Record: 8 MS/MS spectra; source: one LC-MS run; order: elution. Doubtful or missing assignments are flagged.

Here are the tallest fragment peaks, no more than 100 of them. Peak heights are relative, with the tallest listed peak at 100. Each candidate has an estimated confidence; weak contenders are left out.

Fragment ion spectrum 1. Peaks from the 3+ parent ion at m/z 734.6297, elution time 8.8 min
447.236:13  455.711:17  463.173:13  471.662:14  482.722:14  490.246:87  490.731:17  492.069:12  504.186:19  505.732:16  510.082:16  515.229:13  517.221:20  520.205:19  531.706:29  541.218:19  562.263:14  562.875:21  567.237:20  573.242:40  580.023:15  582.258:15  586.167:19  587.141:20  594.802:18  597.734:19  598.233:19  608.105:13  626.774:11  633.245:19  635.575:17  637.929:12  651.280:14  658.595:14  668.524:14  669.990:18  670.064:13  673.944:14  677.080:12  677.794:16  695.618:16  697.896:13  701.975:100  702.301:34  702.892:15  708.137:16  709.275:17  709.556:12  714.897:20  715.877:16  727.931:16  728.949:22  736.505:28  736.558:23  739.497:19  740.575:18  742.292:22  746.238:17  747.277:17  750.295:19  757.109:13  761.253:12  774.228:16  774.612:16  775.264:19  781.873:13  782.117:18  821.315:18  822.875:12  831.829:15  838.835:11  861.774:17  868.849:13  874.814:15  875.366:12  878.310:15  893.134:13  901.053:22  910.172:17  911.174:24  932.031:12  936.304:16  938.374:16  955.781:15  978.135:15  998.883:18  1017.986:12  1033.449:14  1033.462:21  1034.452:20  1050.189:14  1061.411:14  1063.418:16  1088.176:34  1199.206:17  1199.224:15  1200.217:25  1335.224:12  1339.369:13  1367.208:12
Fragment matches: y4 (447.236), y5 +D (562.263), b4-17 (517.221), prec-98^3 (701.975), prec-17^3 (728.949)
Assignment: LRS(ph)PSNDS(ph)AHRSGDDQSGR
P(correct): 15%
Other candidates: LRS(ph)PSNDSAHRS(ph)GDDQSGR (confidence 15%); LRS(ph)PS(ph)NDSAHRSGDDQSGR (confidence 15%)
The doubt is over which residue is modified.

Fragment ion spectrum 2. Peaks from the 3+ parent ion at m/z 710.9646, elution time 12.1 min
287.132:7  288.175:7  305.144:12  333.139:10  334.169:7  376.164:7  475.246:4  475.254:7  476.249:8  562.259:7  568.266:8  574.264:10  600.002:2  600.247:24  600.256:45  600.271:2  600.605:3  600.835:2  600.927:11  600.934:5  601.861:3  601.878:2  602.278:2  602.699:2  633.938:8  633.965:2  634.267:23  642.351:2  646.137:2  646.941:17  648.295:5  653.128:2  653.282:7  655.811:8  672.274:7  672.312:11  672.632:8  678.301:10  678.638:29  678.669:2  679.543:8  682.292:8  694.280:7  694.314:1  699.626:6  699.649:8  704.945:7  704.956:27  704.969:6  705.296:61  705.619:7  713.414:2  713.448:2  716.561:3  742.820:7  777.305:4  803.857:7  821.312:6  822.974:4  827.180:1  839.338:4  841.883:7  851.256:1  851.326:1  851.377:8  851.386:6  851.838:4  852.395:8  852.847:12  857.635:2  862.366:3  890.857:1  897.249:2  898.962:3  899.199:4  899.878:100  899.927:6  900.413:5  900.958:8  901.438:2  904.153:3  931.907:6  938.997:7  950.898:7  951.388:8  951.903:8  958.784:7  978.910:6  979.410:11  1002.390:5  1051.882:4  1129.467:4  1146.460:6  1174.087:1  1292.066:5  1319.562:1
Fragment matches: y5 (475.254), y14^2 (742.820), y17^2 +PGC(cam) (899.878), y18^3 +T (633.938), y19^2 +G (978.910), b4 (333.139), b9 (821.312), y17-18^2 (890.857), b14-18^2 (672.274), a4 (305.144), prec-98^3 (678.301), prec-18^3 (704.956), prec-17^3 (705.296), y19^2 isotope (979.410)
Assignment: SSGTPGC(cam)SSGTERPQS(ph)PGSSK
P(correct): 85%
Other candidates: none

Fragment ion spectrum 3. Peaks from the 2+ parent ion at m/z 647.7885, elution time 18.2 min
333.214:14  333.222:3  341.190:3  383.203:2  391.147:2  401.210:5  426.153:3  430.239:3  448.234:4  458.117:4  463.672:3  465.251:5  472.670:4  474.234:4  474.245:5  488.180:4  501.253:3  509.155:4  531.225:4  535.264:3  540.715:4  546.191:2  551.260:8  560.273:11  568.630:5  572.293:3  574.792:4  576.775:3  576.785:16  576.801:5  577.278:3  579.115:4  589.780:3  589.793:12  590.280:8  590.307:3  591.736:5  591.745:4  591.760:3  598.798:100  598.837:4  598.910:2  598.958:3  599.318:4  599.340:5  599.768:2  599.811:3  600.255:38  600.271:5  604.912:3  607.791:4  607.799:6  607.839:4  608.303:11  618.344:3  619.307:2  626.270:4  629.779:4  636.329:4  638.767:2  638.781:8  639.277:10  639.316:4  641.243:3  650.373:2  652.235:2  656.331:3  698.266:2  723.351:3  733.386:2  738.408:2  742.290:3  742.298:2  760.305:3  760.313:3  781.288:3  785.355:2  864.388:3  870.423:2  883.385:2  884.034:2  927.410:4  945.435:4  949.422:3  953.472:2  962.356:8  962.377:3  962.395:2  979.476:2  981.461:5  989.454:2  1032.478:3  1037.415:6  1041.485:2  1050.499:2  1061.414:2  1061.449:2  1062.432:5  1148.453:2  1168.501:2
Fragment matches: y3 +VSK (333.214), y4 +D (448.234), y5 +S (535.264), y6 +T (636.329), y7 +S (723.351), y8 +F (870.423), y9 +S(ph) (1037.415), b6 (760.305), b8 +SD (962.356), b9 +V (1061.414), b9^2 (531.225), b10 +S (1148.453), b4-98 (474.245), b5-18 (641.243), b6-18 (742.290), b8-98 (864.388), b8-18^2 (472.670), b10-98 (1050.499), prec-98^2 (598.798), prec-18^2 (638.781), prec-17^2 (639.277), int STSD (391.147)
Assignment: RTS(ph)FSTSDVSK
P(correct): 85%
Other candidates: RT(ph)SFSTSDVSK (confidence 10%)
The doubt is over which residue is modified.

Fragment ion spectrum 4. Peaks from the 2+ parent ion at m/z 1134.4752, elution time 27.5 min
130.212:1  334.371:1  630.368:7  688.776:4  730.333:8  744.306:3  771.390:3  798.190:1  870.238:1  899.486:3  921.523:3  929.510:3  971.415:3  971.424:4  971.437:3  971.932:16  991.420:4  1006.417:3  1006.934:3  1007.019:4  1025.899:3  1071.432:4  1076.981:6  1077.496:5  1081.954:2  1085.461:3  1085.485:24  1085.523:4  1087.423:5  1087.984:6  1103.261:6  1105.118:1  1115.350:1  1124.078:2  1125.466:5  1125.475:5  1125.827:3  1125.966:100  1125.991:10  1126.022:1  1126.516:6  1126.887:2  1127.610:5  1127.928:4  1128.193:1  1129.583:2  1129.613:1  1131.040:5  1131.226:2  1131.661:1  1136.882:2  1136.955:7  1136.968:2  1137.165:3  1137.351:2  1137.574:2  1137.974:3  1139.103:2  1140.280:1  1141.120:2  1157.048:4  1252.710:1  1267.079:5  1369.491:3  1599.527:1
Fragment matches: y8 (899.486), y10 +DL (1127.610), b6 (744.306), b13 (1599.527), prec-98^2 (1085.485), prec-18^2 (1125.466), prec-17^2 (1125.966)
Assignment: QEEIDES(ph)DDDLDDKPSPIK
P(correct): 60%
Other candidates: none

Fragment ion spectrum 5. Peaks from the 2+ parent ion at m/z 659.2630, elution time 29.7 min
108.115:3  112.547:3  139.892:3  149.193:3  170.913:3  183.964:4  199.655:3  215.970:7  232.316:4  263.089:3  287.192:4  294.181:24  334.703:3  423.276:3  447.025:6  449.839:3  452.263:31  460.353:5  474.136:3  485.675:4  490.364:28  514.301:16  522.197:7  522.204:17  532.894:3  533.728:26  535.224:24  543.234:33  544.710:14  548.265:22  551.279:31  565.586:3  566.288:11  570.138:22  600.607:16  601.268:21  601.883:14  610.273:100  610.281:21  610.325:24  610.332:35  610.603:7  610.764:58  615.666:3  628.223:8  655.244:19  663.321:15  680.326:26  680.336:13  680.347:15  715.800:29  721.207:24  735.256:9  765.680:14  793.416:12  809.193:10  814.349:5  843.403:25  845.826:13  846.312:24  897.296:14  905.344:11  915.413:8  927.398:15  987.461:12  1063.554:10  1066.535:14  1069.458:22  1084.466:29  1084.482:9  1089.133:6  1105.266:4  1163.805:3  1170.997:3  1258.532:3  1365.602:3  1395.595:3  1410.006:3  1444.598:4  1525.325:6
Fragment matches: y4 (566.288), y5 +N (680.336), y6 +Y (843.403), y8 +GS (987.461), y5-17 (663.321), prec-98^2 (610.273)
Assignment: YS(ph)GSYNDYLR
P(correct): 80%
Other candidates: Y(ph)SGSYNDYLR (confidence 5%)
The doubt is over which residue is modified.

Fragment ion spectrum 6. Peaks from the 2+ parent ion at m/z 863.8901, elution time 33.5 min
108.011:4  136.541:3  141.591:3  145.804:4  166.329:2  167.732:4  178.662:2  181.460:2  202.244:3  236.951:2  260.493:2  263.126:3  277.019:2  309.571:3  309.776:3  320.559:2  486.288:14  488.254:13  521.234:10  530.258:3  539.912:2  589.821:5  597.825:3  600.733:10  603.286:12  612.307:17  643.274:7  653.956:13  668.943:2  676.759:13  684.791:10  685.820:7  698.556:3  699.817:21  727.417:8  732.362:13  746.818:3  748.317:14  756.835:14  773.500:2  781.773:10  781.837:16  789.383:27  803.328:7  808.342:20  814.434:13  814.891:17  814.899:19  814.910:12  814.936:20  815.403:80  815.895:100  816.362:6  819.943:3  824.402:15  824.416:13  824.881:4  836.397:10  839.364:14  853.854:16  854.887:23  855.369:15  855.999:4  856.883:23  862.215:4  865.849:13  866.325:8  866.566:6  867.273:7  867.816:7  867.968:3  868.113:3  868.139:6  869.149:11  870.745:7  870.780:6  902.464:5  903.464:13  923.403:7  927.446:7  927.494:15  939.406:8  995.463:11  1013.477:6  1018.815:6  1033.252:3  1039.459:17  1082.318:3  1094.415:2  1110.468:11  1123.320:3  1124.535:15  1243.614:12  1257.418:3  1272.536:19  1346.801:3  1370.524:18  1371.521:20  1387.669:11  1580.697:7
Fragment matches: y4 (486.288), y6 +DM (732.362), y7 +G (789.383), y8 +L (902.464), b10 (1110.468), b12 +ME (1370.524), b14 +PL (1580.697), b6-98 (612.307), b12-98 (1272.536), b12-18^2 (676.759), b14-18^2 (781.837), prec-98^2 (814.899), prec-18^2 (854.887), prec-17^2 (855.369), b12 isotope (1371.521)
Assignment: T(ph)LDRSGDLGDMEPLK
P(correct): 50%
Other candidates: TLDRS(ph)GDLGDMEPLK (confidence 45%)
The doubt is over which residue is modified.

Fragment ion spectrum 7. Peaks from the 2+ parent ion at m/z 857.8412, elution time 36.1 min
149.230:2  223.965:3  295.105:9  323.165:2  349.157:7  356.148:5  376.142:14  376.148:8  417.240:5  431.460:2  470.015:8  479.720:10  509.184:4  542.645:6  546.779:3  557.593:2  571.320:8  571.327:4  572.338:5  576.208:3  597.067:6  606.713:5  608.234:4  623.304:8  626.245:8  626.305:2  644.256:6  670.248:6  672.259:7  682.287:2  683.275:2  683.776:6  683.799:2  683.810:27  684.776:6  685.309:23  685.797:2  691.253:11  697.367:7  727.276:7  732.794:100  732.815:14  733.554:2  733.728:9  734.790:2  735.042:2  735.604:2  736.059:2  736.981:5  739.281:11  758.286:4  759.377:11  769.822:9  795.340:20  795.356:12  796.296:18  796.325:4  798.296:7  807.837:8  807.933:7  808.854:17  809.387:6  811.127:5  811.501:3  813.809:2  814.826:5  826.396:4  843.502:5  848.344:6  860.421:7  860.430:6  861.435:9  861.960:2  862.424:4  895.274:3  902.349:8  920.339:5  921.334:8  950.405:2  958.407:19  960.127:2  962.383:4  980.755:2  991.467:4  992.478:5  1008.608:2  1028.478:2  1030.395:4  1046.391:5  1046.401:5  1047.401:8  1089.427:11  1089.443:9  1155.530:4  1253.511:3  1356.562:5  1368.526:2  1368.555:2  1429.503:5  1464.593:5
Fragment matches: y3 +ELR (417.240), y5 +PG (571.320), y7 +GS(ph) (795.340), y8 +Y (958.407), y9 +M (1089.443), y12 +PDY (1464.593), y12^2 (732.794), b5 (626.245), b7 +MY (920.339), y7-98 (697.367), y8-98 (860.430), y9-98 (991.467), y12-98^2 (683.810), b5-18 (608.234), b6-18 (739.281), b7-18 (902.349), b9-98 (1046.391), prec-98^2 (808.854), int YPD (376.148), int PDYMYG (727.276)
Assignment: SYPDYMYGS(ph)PGELR
P(correct): 90%
Other candidates: none

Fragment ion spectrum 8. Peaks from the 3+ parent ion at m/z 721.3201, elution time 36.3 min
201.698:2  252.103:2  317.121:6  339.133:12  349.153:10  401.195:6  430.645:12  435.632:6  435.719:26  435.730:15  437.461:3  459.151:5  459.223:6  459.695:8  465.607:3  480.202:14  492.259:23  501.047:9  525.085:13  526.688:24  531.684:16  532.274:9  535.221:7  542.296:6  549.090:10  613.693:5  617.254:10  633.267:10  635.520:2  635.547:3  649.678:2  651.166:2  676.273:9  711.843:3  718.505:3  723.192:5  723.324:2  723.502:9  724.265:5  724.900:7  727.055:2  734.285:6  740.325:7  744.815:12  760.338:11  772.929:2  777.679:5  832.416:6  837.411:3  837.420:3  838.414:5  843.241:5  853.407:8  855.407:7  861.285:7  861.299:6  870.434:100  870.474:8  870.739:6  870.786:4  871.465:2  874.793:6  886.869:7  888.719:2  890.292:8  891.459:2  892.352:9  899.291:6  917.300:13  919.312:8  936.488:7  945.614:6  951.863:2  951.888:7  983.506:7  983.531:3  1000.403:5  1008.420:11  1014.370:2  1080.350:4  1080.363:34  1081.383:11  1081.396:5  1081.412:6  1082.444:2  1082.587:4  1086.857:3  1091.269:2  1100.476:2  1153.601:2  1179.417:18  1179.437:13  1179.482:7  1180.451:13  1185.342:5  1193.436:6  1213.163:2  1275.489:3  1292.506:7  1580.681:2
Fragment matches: y7 (870.434), y7^2 (435.719), y8 +L (983.506), y8^2 (492.259), y9 +V (1082.587), b5 (617.254), b6^2 +Y(ph) (430.645), b7 +G (917.300), b7^2 (459.151), b8 +Y (1080.363), b9 +V (1179.437), b10 +L (1292.506), b15^2 (951.888), b16^2 +L (1008.420), y7-17 (853.407), b6-17 (843.241), b7-18 (899.291), b8-18^2 (531.684), b10-17 (1275.489), int PNHM (480.202), b9 isotope (1180.451)
Assignment: REDESY(ph)GYVLPNHMMLK
P(correct): 99%
Other candidates: none

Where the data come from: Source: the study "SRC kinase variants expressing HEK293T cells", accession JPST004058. Organism: Homo sapiens. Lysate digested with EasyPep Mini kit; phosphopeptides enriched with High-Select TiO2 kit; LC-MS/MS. Experimental condition: strain: HEK293T; material: cell lysate; extract: TiO2 phosphopeptide enrichment. The protein sample was treated with trypsin for digestion.